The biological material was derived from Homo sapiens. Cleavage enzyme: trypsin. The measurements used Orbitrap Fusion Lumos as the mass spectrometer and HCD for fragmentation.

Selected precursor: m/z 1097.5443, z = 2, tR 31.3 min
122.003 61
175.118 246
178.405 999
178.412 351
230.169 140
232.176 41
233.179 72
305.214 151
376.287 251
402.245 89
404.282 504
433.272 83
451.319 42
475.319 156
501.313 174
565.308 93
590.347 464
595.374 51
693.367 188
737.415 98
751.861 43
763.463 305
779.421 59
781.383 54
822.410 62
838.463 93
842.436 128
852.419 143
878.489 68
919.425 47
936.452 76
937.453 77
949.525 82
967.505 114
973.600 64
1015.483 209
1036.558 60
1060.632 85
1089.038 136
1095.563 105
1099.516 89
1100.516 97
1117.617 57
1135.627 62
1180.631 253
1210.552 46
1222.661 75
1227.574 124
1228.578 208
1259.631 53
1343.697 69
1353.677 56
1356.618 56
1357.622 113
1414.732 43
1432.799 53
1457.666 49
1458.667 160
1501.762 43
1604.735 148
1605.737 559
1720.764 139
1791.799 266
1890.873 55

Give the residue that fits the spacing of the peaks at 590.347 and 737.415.
A gap of 147.068 fits phenylalanine (F), residue mass 147.068.

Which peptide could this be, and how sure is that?
[TMTpro]-VADFTEQYNEQYGAVR
Est. probability: 99%

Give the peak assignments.
404.282 -> b1, 590.347 -> b3, 376.287 -> a1, 175.118 -> y1, 693.367 -> y6, 475.319 -> b2, 305.214 -> whole tag, 1604.735 -> y13, 1227.574 -> y10, 967.505 -> b6, 1095.563 -> b7, 737.415 -> b4, 1100.516 -> y9 isotope, 565.308 -> y5, 838.463 -> b5, 402.245 -> y4, 1099.516 -> y9, 937.453 -> y8 isotope, 936.452 -> y8, 822.410 -> y7, 1356.618 -> y11, 1457.666 -> y12, 919.425 -> y8-NH3, 1210.552 -> y10-NH3

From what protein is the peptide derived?
RNA-binding protein 4B (RBM4B, Q9BQ04), residues 183 to 198.

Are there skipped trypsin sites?
No.